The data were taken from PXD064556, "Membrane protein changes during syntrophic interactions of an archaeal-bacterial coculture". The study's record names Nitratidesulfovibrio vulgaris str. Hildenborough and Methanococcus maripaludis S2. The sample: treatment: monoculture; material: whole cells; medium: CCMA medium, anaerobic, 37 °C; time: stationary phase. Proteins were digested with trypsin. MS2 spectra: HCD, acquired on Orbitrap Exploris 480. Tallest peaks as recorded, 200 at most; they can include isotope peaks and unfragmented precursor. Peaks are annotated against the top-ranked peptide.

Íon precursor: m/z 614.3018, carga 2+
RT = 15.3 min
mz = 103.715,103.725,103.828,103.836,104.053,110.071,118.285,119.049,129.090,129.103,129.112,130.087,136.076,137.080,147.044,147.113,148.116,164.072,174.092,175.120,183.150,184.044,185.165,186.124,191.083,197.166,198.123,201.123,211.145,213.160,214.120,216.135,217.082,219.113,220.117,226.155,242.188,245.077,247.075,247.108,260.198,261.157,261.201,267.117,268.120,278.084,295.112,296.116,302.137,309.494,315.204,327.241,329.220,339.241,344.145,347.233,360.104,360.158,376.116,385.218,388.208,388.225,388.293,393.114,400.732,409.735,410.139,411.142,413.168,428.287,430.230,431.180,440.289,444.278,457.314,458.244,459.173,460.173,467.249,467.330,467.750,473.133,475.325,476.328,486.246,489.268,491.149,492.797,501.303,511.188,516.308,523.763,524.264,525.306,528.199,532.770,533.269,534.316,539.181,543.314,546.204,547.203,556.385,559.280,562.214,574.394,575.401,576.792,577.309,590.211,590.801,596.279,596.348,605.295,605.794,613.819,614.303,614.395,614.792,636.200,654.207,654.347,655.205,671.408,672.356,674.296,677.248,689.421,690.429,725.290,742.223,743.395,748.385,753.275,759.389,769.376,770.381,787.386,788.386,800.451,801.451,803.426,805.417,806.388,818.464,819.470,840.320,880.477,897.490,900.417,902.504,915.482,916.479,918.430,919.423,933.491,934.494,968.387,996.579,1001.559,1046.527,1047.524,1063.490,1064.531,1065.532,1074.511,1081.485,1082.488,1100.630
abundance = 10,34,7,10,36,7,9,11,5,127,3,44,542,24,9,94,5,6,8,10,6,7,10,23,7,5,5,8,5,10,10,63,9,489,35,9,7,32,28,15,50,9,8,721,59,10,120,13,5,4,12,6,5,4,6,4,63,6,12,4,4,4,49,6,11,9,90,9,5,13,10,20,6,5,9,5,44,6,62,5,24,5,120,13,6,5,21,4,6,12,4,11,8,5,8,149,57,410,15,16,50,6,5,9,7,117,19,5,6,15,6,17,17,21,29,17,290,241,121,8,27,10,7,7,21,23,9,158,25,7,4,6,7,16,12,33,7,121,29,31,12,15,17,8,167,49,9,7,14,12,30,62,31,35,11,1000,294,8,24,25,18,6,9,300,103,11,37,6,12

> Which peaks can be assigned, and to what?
[(147.113, "y_1"), (260.198, "y_2"), (388.293, "y_3"), (475.325, "y_4"), (574.394, "y_5"), (689.421, "y_6"), (818.464, "y_7"), (409.735, "y_7++"), (933.491, "y_8"), (467.249, "y_8++"), (1064.531, "y_9"), (532.770, "y_9++"), (295.112, "b_2"), (410.139, "b_3"), (539.181, "b_4"), (654.207, "b_5"), (753.275, "b_6"), (1081.485, "b_9"), (129.103, "y_1-H2O"), (130.087, "y_1-NH3"), (242.188, "y_2-H2O"), (457.314, "y_4-H2O"), (556.385, "y_5-H2O"), (671.408, "y_6-H2O"), (800.451, "y_7-H2O"), (400.732, "y_7-H2O++"), (915.482, "y_8-H2O"), (458.244, "y_8-H2O++"), (1046.527, "y_9-H2O"), (523.763, "y_9-H2O++"), (636.200, "b_5-H2O"), (267.117, "a_2"), (511.188, "a_4"), (605.295, "p-H2O++"), (605.794, "p-NH3++"), (614.303, "p++"), (198.123, "SK-H2O internal"), (216.135, "SK internal"), (217.082, "DE-CO internal"), (245.077, "DE internal"), (247.075, "MD internal"), (302.137, "DVS internal"), (315.204, "VSK internal"), (329.220, "SKI internal"), (344.145, "EDV internal"), (360.104, "DED internal"), (376.116, "MDE internal"), (428.287, "VSKI internal"), (430.230, "DVSK internal"), (431.180, "EDVS internal"), (459.173, "DEDV internal"), (104.053, "imm. M"), (136.076, "imm. Y"), (137.080, "imm. Y M+1"), (148.116, "y_1 M+1"), (261.201, "y_2 M+1"), (268.120, "a_2 M+1"), (296.116, "b_2 M+1"), (411.142, "b_3 M+1"), (460.173, "DEDV internal M+1"), (467.750, "y_8++ M+1"), (476.328, "y_4 M+1"), (524.264, "y_9-H2O++ M+1"), (533.269, "y_9++ M+1"), (575.401, "y_5 M+1"), (655.205, "b_5 M+1"), (690.429, "y_6 M+1"), (801.451, "y_7-H2O M+1"), (819.470, "y_7 M+1"), (916.479, "y_8-H2O M+1"), (934.494, "y_8 M+1"), (1047.524, "y_9-H2O M+1"), (1065.532, "y_9 M+1"), (1082.488, "b_9 M+1")]

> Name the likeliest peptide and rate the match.
YMDEDVSKIK, probability 0.99
Probably co-isolated: KVVVTNVIDNK, charge 2, m/z 614.87; its peaks: y_2 261.157, b_3 327.241, y_4 489.268, y_7 803.426, y_9 1001.559, y_10 1100.630